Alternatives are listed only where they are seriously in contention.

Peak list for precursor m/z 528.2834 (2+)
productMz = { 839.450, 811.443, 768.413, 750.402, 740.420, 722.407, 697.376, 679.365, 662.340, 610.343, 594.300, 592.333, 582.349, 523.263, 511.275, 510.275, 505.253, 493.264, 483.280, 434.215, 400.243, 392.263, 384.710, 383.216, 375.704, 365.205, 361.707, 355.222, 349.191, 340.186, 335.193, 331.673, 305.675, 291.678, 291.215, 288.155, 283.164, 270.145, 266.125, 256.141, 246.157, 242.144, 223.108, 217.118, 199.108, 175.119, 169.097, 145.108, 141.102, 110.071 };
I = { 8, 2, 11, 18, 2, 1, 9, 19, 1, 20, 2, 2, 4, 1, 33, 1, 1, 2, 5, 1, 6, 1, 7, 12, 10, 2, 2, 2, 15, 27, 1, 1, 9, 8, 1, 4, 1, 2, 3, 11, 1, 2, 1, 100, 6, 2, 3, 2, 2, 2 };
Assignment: [+144.1021]-THQVSAAPT - 99%
PTMs: an iTRAQ 4-plex tag on the N-terminus
Calculated monoisotopic mass: 1054.5529 Da
Error: -0.6 ppm
Share of listed intensity explained: 88%
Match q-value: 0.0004
Protein's organism: Mus musculus
Measured neutral mass: 1054.552 Da
Residues the ladder does not order: P8-T9
Fragment annotation: 110.071 is imm(H); 141.102 is int. AP-CO; 145.108 is whole tag; 169.097 is int. AP; 199.108 is y2-H2O; 217.118 is y2; 246.157 is b1; 266.125 is int. HQ; 270.145 is y3-H2O; 288.155 is y3; 305.675 is b4++; 340.186 is b5-H2O++; 349.191 is b5++; 355.222 is a2; 365.205 is b2-H2O; 375.704 is b6-H2O++; 383.216 is b2; 384.710 is b6++; 483.280 is a3; 493.264 is b3-H2O; 511.275 is b3; 582.349 is a4; 592.333 is b4-H2O; 610.343 is b4; 679.365 is b5-H2O; 697.376 is b5; 740.420 is a6; 750.402 is b6-H2O; 768.413 is b6; 839.450 is b7

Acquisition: Material from Mus musculus was analysed. Sample details: material: sperm; itraq mix: Cmtm4 knockout and wild type. Enzyme used for proteolysis: trypsin. Instrument | Q Exactive.